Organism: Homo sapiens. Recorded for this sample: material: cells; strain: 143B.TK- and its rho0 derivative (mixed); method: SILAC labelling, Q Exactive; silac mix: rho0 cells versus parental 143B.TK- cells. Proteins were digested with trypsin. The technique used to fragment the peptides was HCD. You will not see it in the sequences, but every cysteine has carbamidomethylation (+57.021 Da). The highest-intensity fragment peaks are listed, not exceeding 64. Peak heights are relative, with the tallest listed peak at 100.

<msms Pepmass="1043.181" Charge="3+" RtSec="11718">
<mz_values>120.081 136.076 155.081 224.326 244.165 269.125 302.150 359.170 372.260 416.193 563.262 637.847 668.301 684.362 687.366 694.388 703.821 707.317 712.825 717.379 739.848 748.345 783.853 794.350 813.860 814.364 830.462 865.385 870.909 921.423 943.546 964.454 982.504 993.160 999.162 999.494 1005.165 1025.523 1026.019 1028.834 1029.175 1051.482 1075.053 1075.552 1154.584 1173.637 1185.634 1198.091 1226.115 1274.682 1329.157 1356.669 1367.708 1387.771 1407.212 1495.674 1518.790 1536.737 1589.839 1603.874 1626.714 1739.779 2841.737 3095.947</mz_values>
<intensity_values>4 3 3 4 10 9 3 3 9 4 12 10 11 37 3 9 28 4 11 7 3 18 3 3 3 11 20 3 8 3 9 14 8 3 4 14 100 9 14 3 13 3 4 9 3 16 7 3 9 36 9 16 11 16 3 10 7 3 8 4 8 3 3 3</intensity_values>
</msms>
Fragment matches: 120.081 F immonium | 244.165 y2 | 269.125 b3 | 302.150 PGF internal | 359.170 PGFG internal | 372.260 y3 | 416.193 b4 | 563.262 PGFGGF internal | 637.847 y11^2 | 694.388 y12^2 | 717.379 y6 | 830.462 y7 | 943.546 y8 | 1005.165 y31^3 | 1025.523 y20^2 | 1026.019 y20^2+i | 1075.053 y21^2 | 1075.552 y21^2+i | 1173.637 y10 | 1226.115 y25^2 | 1274.682 y11 | 1356.669 y28^2 | 1387.771 y12 | 1589.839 y14
Top candidate: [Carbamyl]-APGFGGFGSSAVSGGSTAAMITETIIETDKPK, fairly confident, 90%
Modifications: carbamylation on the N-terminus | Molecular formula: C135H215N35O48S | Explained intensity: 54% | Source protein: Coatomer subunit delta (ARCN1, P48444) | Order not fixed by the main ion series: P2-G3, G5-F7, G8-A11, S13-A18, A19-M20, E23-T24, E27-D29, P31-K32